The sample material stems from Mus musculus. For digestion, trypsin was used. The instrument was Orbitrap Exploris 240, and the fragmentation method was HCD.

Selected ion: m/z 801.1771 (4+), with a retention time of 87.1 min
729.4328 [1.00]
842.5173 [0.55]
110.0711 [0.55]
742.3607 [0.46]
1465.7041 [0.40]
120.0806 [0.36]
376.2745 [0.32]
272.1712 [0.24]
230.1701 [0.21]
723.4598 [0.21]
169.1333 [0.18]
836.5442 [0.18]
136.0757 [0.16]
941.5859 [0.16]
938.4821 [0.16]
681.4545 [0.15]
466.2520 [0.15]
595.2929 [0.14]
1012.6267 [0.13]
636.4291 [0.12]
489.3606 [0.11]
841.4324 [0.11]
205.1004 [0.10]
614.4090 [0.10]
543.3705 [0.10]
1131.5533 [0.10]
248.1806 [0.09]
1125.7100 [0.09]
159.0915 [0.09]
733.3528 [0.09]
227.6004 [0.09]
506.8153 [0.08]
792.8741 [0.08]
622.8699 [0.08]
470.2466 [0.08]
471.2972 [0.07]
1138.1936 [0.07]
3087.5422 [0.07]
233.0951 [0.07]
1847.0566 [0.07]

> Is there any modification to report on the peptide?
Modified: yes (a TMT 6/10/11-plex tag on the N-terminus and carbamidomethylation on C20).

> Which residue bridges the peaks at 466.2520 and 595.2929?
The two peaks differ by 129.0409; this matches glutamate (E), residue mass 129.0426.

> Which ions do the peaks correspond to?
110.0711 = immonium H, 120.0806 = immonium F, 230.1701 = cleaved tag, 272.1712 = y2+, 466.2520 = y4+, 543.3705 = b3+, 595.2929 = y5+, 614.4090 = b4+, 729.4328 = b5+, 733.3528 = y14++, 742.3607 = y6+, 792.8741 = y15-H2O++, 841.4324 = y7+, 842.5173 = b6+, 938.4821 = y8+, 941.5859 = b7+, 1012.6267 = b8+, 1125.7100 = b9+, 1465.7041 = y14+

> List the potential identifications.
[+229.1629]-ISLADLVAITELMHPVGGGC[+57.0215]PVFEGHPR, probability 99%

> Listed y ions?
y2, y4, y5, y6, y7, y8 and y14.

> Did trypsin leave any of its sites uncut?
No missed cleavages.